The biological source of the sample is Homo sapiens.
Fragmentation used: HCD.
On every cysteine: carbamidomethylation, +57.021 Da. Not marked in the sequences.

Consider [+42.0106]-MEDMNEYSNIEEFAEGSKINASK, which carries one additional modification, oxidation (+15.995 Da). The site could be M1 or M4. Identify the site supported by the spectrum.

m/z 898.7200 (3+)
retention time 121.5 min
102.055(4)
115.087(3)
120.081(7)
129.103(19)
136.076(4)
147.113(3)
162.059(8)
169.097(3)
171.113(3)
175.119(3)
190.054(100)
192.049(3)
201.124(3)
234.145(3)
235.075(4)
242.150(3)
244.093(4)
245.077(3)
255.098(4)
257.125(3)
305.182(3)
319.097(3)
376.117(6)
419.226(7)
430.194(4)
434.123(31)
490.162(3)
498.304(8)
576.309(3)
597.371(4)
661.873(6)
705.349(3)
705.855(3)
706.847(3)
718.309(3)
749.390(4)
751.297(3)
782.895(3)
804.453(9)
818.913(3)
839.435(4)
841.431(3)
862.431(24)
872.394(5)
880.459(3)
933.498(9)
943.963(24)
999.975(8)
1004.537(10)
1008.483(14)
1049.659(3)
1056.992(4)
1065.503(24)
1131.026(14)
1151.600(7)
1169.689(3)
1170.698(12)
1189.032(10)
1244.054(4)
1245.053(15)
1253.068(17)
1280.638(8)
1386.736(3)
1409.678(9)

Site assignment: M1 ([+42.0106]-M[+15.9949]EDMNEYSNIEEFAEGSKINASK). b1 at 190.054, b3 at 434.123 and y22 2+ at 1253.068: consistent with M1, not with M4.

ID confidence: 0.99
Assignments: 102.055 (imm E); 120.081 (imm F); 129.103 (y1-H2O); 136.076 (imm Y); 147.113 (y1); 162.059 (a1); 190.054 (b1); 234.145 (y2); 244.093 (NE internal); 245.077 (ED internal); 255.098 (b2-CH4SO); 305.182 (y3); 319.097 (b2); 376.117 (EDM internal); 419.226 (y4); 434.123 (b3); 490.162 (EDMN internal); 576.309 (y11 2+); 705.349 (y13 2+); 705.855 (y13 2+ isotope); 804.453 (y8); 818.913 (y15 2+); 862.431 (y16 2+); 933.498 (y9); 943.963 (y17 2+); 999.975 (y18-NH3 2+); 1004.537 (y10); 1008.483 (y18 2+); 1056.992 (y19-NH3 2+); 1065.503 (y19 2+); 1131.026 (y20 2+); 1151.600 (y11); 1244.054 (y22-H2O 2+); 1253.068 (y22 2+); 1280.638 (y12)